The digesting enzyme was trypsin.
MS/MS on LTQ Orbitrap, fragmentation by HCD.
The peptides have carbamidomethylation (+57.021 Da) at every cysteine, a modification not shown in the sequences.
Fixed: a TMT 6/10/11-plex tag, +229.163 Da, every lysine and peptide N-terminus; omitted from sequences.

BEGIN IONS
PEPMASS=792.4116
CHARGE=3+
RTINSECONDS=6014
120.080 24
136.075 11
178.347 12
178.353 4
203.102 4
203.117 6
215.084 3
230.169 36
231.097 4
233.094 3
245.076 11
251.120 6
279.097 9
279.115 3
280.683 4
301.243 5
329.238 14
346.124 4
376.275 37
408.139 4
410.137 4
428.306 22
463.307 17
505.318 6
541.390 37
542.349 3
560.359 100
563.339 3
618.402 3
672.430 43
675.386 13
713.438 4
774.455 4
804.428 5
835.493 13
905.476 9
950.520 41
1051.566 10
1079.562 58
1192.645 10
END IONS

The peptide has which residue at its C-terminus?
Lysine, symbol K.

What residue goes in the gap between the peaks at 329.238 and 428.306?
The gap comes to 99.068. The residue that fits is valine (V), residue mass 99.068.

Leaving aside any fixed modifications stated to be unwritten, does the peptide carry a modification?
No modification to report.

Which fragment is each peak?
120.080 F immonium, 136.075 Y immonium, 203.102 int(TE-CO), 215.084 int(MT-H2O), 230.169 intact tag, 231.097 int(TE), 233.094 int(MT), 245.076 int(DE), 251.120 int(FM-CO), 279.097 int(YD), 279.115 int(FM), 280.683 y_3^2, 301.243 a_1, 329.238 b_1, 346.124 int(TED), 376.275 y_1, 408.139 int(YDE), 410.137 int(MYD), 428.306 b_2, 463.307 y_2, 541.390 b_3, 542.349 y_3-H2O, 560.359 y_3, 672.430 b_4, 675.386 y_4, 804.428 y_5, 835.493 b_5, 905.476 y_6, 950.520 b_6, 1051.566 a_7, 1079.562 b_7, 1192.645 b_8

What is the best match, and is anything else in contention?
VVLMYDEIFMTEDPSK (prob. 0.99)

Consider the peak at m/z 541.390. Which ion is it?
The peak at m/z 541.390 is assigned to b_3, which represents the first 3 residues (VVL), charge 1+.